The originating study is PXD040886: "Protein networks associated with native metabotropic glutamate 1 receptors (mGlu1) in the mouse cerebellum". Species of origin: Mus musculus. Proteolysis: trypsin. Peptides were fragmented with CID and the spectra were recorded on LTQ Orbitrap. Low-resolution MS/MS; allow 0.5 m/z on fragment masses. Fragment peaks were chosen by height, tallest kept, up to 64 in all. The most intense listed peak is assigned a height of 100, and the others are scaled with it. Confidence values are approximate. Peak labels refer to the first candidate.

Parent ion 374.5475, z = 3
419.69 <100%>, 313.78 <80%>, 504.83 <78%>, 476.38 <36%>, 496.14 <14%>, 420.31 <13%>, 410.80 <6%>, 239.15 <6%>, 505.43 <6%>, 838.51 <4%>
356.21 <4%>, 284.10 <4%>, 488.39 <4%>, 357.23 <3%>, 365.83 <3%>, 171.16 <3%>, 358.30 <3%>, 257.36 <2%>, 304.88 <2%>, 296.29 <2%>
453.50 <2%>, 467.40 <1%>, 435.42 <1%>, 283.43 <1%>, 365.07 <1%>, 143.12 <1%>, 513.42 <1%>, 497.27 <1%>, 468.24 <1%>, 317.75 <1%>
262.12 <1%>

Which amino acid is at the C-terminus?
Lysine, written K.

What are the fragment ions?
y4++ 257.36; y5++ 313.78; y7 838.51; y7++ 419.69; y8++ 476.38; y9++ 504.83; b2 171.16; b3 284.10; b9++ 488.39; y7-H2O++ 410.80; b5 or y4-NH3 496.14

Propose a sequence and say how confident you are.
#1 IGIPDLHQTK (almost certain)

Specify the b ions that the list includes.
b2, b3 and b9.

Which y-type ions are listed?
y4, y5, y7, y8 and y9.

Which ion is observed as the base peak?
The peak at m/z 419.69 comes from y7++, that is, the last 7 residues (PDLHQTK), charge 2+.